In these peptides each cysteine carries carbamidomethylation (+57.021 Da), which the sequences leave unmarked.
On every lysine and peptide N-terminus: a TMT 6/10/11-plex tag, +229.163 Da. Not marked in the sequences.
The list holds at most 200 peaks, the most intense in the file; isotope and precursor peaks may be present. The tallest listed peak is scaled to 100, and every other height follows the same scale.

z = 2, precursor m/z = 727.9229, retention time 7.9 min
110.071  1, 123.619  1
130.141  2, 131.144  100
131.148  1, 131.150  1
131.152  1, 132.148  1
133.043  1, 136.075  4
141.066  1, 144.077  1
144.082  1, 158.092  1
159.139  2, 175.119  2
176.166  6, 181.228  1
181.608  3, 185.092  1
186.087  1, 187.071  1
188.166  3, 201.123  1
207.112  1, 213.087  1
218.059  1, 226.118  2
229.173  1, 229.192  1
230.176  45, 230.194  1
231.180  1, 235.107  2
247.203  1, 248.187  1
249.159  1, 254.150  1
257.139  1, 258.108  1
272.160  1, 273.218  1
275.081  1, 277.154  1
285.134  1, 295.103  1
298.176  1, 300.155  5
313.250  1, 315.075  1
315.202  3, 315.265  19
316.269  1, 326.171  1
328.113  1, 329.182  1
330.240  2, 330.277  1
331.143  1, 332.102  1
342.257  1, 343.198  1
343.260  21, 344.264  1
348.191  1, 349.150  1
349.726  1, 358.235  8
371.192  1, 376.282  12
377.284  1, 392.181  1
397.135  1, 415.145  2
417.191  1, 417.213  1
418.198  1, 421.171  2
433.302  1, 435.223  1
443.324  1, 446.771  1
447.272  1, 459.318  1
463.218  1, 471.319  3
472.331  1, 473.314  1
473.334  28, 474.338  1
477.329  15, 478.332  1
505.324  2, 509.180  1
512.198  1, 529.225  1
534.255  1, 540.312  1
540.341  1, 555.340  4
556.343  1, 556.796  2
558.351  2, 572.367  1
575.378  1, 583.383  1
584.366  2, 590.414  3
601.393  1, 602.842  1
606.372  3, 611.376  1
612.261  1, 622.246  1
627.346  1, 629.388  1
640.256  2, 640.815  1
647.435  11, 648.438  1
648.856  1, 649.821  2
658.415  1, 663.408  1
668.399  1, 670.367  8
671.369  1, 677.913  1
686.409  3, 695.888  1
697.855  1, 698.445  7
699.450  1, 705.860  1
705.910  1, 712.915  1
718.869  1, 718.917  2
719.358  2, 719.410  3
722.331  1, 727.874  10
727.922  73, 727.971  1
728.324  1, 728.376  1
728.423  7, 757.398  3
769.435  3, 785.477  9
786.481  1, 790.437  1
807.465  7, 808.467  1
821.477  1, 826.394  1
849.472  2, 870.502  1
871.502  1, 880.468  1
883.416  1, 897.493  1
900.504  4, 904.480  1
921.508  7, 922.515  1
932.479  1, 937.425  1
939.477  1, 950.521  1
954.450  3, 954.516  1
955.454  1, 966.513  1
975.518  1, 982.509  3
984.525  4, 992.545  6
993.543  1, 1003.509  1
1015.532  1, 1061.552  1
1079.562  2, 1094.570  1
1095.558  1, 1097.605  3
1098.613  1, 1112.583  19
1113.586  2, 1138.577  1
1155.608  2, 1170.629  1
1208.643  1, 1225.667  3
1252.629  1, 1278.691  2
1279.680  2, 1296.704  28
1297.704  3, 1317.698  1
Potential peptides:
1. IPDDSPQPK, 0.99
PTMs: only the fixed ones | Chemical formula: C59[13C]8H109N13[15N]2O20 | Calculated monoisotopic mass: 1453.8182 Da | Mass error: +8.9 ppm | Matched intensity: 52% | Cleavages seen: 8 of 8 | Source protein: Magnesium and cobalt efflux protein CorC (corC, P0AE80) | Organism: Escherichia coli | Neutral mass: 1453.831 Da | Order not fixed by the main ion series: none
Ion assignments: 130.141 is reporter; 131.144 is reporter; 131.148 is reporter; 131.150 is reporter; 131.152 is reporter; 315.265 is a1; 316.269 is a1 iso1; 328.113 is int. PDD; 343.260 is b1; 344.264 is b1 iso1; 349.726 is y4++; 376.282 is y1; 377.284 is y1 iso1; 473.334 is y2; 474.338 is y2 iso1; 512.198 is int. PDDSP; 555.340 is b3; 556.343 is b3 iso1; 556.796 is y8++; 583.383 is y3-H2O; 584.366 is y3-NH3; 601.393 is y3; 670.367 is b4; 671.369 is b4 iso1; 698.445 is y4; 699.450 is y4 iso1; 718.917 is prec-H2O++; 719.410 is prec-NH3++; 727.922 is prec++; 757.398 is b5; 785.477 is y5; 786.481 is y5 iso1; 900.504 is y6; 954.516 is a7; 982.509 is b7; 1015.532 is y7; 1061.552 is b8-H2O; 1079.562 is b8; 1094.570 is y8-H2O; 1095.558 is y8-NH3; 1112.583 is y8; 1113.586 is y8 iso1

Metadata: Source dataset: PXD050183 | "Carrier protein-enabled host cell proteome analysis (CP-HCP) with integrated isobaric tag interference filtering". The sample under study is from Escherichia coli. The digestion used trypsin. Tandem mass spectra were obtained on Orbitrap Fusion by means of HCD fragmentation.